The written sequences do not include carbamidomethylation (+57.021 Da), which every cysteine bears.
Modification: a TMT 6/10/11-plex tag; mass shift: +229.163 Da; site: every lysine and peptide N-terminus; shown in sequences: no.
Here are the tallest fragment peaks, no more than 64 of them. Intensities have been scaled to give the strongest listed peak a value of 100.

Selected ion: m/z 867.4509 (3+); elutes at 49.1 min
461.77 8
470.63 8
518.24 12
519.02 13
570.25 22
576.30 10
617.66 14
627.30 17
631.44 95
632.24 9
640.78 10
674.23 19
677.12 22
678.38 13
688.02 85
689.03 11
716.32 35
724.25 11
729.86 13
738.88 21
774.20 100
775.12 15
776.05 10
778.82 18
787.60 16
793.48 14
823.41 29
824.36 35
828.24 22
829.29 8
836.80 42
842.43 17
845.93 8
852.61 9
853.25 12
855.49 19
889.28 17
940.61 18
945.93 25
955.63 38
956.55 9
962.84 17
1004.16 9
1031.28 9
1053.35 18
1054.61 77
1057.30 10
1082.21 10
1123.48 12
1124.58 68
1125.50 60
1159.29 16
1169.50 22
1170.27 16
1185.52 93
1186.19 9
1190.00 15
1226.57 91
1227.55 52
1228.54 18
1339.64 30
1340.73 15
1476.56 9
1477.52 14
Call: QLVGPESIAHIGDVMFTGTADGR (confidence 0.99)
Precursor mass error: +1.6 ppm
Share of listed intensity explained: 68%
From protein: Adipocyte plasma membrane-associated protein (APMAP, Q9HDC9)
Residues: 98-120
Measured neutral mass: 2599.331 Da
Specificity: one end was not made by the enzyme
Assignments: 570.25 is b3 | 576.30 is y6 | 627.30 is b4 | 631.44 is b10(2+) | 677.12 is y7 | 688.02 is b11(2+) | 716.32 is b12(2+) | 724.25 is b5 | 738.88 is y14(2+) | 774.20 is b13(2+) or y15(2+) | 823.41 is b14(2+) | 824.36 is y8 | 889.28 is b15(2+) | 940.61 is b7 | 955.63 is y9 | 956.55 is y9 13C | 962.84 is b16(2+) | 1004.16 is b17-H2O(2+) | 1054.61 is y10 | 1124.58 is b9 | 1125.50 is b9 13C | 1169.50 is y11 | 1185.52 is b21(2+) | 1226.57 is y12 | 1227.55 is y12 13C | 1339.64 is y13 | 1340.73 is y13 13C | 1476.56 is y14

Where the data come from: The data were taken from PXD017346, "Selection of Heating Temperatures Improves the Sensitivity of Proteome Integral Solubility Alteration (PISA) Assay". The material is from Homo sapiens. Conditions of this sample: material: cell line lysate. Peptides were generated by digestion with trypsin. Instrument: Orbitrap Fusion, CID. Fragment m/z values are accurate only to about 0.5.